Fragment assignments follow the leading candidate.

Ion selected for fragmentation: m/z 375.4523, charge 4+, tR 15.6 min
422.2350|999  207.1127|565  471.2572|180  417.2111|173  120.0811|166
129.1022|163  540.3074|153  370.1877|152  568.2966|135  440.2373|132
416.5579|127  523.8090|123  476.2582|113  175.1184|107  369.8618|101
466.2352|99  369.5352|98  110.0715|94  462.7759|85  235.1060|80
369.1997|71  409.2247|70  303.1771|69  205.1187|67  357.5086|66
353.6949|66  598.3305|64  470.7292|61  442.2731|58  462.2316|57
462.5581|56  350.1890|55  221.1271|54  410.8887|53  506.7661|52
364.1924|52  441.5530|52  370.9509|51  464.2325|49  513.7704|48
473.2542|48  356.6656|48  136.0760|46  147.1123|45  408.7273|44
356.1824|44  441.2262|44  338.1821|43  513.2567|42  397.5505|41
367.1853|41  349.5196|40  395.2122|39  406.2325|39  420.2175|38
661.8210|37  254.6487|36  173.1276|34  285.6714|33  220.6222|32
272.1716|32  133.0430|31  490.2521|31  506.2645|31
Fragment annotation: 110.0715 imm. H | 120.0811 imm. F | 175.1184 y1 | 207.1127 a2 | 220.6222 y3 2+ | 235.1060 b2 | 303.1771 y2 | 353.6949 y12 4+ | 370.9509 prec-H2O 4+ | 422.2350 y11 3+ | 440.2373 y3 | 471.2572 y12 3+ | 476.2582 y8 2+ | 540.3074 y9 2+ | 568.2966 y4
Candidate: SFGQKGNLVQHQR
Reliability: secure
Next best: none
Theoretical neutral mass: 1497.7801 Da
Precursor mass error: +0.0 ppm
Share of listed intensity explained: 49%
Bonds covered: 8 of 12
Observed mass: 1497.780 Da

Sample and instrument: The sample: run type: standard. Spectra were acquired by HCD fragmentation. Origin: chemical peptide synthesis.